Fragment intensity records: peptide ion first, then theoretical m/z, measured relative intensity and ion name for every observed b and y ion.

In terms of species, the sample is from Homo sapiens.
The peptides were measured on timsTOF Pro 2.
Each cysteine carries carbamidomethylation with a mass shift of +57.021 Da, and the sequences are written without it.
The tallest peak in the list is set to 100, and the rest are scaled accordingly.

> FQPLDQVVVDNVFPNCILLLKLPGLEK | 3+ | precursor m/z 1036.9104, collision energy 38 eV
#1 1417.298 [100] [y25++]
#2 543.314 [79] [y5+]
#3 828.425 [73] [b7+]
#4 1141.153 [69] [y20++]
#5 276.134 [56] [b2+]
#6 804.481 [51] [y14++]
#7 1042.085 [46] [y18++]
#8 486.271 [44] [b4+]
#9 927.493 [39] [b8+]
#10 601.298 [37] [b5+]
#11 729.357 [35] [b6+]
#12 784.493 [34] [y7+]
#13 656.398 [34] [y6+]
#14 984.571 [34] [y17++]
#15 1091.619 [32] [y19++]
#16 1190.687 [31] [y21++]
#17 1417.288 [31] [b25++]
#18 1254.717 [29] [y22++]
#19 878.016 [27] [y15++]
#20 1026.562 [27] [b9+]
#21 927.550 [26] [y16++]
#22 373.187 [24] [b3+]
#23 1312.230 [22] [y23++]
#24 1354.700 [20] [b12+]
#25 1141.589 [18] [b10+]
#26 897.577 [13] [y8+]
#27 1501.769 [13] [b13+]
#28 1283.709 [9] [b22++]
#29 1255.632 [8] [b11+]
#30 276.155 [4] [y2+]
#31 1010.661 [3] [y9+]

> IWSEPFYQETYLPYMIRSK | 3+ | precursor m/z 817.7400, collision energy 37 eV
#1 387.203 [100] [b3+]
#2 968.487 [98] [y15++]
#3 1076.525 [84] [y17++]
#4 300.171 [72] [b2+]
#5 764.895 [68] [y12++]
#6 1153.054 [60] [b18++]
#7 1007.571 [60] [y8+]
#8 894.487 [43] [y7+]
#9 1033.009 [43] [y16++]
#10 634.370 [33] [y5+]

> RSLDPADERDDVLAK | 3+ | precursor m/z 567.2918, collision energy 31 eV
#1 741.863 [100] [b13++]
#2 777.381 [94] [b14++]
#3 472.251 [88] [b4+]
#4 685.321 [79] [b12++]
#5 635.787 [71] [b11++]
#6 772.384 [50] [y14++]
#7 473.254 [48] [y8++]
#8 755.368 [47] [b7+]
#9 728.868 [43] [y13++]
#10 614.812 [41] [y11++]
#11 1060.527 [41] [y9+]
#12 1131.564 [30] [y10+]
#13 430.302 [28] [y4+]
#14 578.273 [25] [b10++]
#15 640.341 [24] [b6+]
#16 545.329 [22] [y5+]
#17 569.304 [20] [b5+]
#18 884.411 [13] [b8+]

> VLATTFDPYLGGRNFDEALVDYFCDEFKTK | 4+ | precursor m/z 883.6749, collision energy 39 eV
#1 619.282 [100] [y9++]
#2 385.245 [90] [b4+]
#3 1440.663 [87] [b25++]
#4 1148.068 [83] [b21++]
#5 1074.492 [80] [y8+]
#6 884.439 [79] [b16++]
#7 248.160 [72] [y2+]
#8 676.795 [71] [y10++]
#9 1352.583 [71] [y10+]
#10 1262.594 [68] [y21++]
#11 537.750 [64] [y8++]
#12 284.197 [62] [b3+]
#13 726.329 [60] [y11++]
#14 948.960 [56] [b17++]
#15 213.160 [56] [b2+]
#16 1392.652 [52] [y23++]
#17 1041.021 [48] [b19++]
#18 767.393 [44] [y6+]
#19 927.424 [43] [y7+]
#20 845.440 [42] [b8+]
#21 1237.556 [40] [y9+]
#22 1206.052 [38] [y20++]
#23 1451.651 [36] [y11+]
#24 652.366 [17] [y5+]
#25 818.390 [15] [y13++]
#26 748.388 [12] [b7+]
#27 1013.959 [7] [y16++]

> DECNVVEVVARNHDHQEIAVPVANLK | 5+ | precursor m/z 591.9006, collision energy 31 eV
#1 641.398 [100] [y6+]
#2 445.277 [76] [y4+]
#3 321.203 [61] [y6++]
#4 405.107 [50] [b3+]
#5 544.345 [50] [y5+]
#6 374.240 [47] [y3+]
#7 591.348 [46] [y11++]
#8 1072.993 [45] [b18++]
#9 260.197 [40] [y2+]
#10 618.219 [37] [b5+]
#11 1271.605 [35] [b11+]
#12 1016.451 [34] [b17++]
#13 1108.511 [25] [b19++]
#14 1291.624 [25] [b23++]
#15 519.150 [20] [b4+]
#16 811.504 [4] [y8+]

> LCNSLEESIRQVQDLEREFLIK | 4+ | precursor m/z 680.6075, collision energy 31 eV
#1 1230.613 [100] [b20++]
#2 1162.647 [97] [y9+]
#3 524.313 [96] [y8++]
#4 403.250 [90] [y6++]
#5 588.281 [90] [b5+]
#6 1002.050 [82] [y16++]
#7 717.324 [80] [b6+]
#8 274.122 [77] [b2+]
#9 1066.571 [71] [y17++]
#10 1174.071 [59] [b19++]
#11 260.197 [58] [y2+]
#12 388.165 [56] [b3+]
#13 836.902 [46] [b14++]